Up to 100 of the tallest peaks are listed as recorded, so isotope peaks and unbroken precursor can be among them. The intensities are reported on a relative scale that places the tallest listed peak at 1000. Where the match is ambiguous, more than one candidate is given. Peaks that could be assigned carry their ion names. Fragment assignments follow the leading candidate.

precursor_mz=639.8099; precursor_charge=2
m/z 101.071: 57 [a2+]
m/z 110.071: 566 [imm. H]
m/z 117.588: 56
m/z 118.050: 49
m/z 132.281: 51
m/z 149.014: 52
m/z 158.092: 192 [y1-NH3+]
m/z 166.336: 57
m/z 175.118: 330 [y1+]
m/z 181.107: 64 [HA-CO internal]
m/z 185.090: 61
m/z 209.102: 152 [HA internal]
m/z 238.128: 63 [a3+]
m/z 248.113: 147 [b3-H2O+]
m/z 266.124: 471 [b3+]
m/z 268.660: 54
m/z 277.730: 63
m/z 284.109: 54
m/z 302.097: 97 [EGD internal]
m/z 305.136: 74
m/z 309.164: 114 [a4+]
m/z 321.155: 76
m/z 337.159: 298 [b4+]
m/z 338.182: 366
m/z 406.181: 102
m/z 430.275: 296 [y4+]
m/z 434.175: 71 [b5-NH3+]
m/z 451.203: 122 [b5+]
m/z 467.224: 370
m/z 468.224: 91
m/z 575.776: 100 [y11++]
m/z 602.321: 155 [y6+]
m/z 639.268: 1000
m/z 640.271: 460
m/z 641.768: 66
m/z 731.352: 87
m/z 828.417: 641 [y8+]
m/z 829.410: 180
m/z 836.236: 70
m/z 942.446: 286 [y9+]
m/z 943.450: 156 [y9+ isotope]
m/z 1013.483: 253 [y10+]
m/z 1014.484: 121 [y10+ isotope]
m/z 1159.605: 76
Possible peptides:
1) AGHANPEGDAALR (99%)
PTMs: none
Molecular formula: C52H83N19O19
Calculated mass: 1277.6113 Da
Mass error: -4.7 ppm
Intensity explained: 57%
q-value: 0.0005
Protein match: Uncharacterized protein (NITMOv2_1178, A0A0K2G9S1)
Species: Nitrospira moscoviensis
Neutral mass: 1277.605 Da

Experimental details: This sample is of Nitrospira moscoviensis origin. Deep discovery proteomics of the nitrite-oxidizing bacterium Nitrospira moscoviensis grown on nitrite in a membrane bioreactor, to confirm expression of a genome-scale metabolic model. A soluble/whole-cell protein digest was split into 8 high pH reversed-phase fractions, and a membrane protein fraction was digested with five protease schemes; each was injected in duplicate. Sample conditions: run type: fraction series; strain: M-1; genome: NZ_CP011801.1; material: cells; medium: NOB mineral salts medium with nitrite; setting: membrane bioreactor, steady state; extract: soluble protein fraction, high pH reversed-phase fractionated; fraction: high pH fraction 1. Protease for the digest: trypsin. Instrument | Q Exactive.